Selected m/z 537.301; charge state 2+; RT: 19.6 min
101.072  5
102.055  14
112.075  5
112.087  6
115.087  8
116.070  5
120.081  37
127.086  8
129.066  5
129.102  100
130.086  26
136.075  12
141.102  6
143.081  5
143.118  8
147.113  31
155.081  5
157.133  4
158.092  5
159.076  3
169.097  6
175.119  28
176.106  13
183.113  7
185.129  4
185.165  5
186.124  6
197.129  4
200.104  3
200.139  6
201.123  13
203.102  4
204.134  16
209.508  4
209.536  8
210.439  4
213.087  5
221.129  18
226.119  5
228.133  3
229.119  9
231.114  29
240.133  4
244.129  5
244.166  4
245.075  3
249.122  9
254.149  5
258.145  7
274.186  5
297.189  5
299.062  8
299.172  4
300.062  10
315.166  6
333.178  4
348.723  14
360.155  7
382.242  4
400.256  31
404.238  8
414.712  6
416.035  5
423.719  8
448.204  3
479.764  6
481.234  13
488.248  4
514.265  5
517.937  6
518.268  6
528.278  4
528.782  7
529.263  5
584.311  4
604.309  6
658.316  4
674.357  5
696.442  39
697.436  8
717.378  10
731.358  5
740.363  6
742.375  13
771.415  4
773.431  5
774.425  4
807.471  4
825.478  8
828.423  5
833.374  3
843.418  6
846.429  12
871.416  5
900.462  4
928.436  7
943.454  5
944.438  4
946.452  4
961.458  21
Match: FTEPAKPGVK 0.99
Monoisotopic mass: 1072.5917 Da
Intensity explained: 45%
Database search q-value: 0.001
Measured neutral mass: 1072.587 Da
Order not fixed by the main ion series: F1-T2, P4-K6
Ion assignments:
immonium E: 102.055
immonium F: 120.081
y1-H2O: 129.102
y1-NH3: 130.086
y1: 147.113
a2: 221.129
b2-H2O: 231.114
b2: 249.122
internal PGV: 254.149
internal PAK: 297.189
y7 2+: 348.723
b3-H2O: 360.155
y4-H2O: 382.242
y4: 400.256
y8-H2O 2+: 404.238
b8 2+: 414.712
parent-NH3 2+: 528.782
b6: 674.357
y7: 696.442
b7: 771.415
y8-H2O: 807.471
y8: 825.478
b8: 828.423

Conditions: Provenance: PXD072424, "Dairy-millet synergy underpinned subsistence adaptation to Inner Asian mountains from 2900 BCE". Sample details: organism: Homo sapiens; material: dental calculus; extract: EDTA demineralization, FASP tryptic digest. Digestion was done with trypsin. Mass spectrometer used: Q Exactive HF.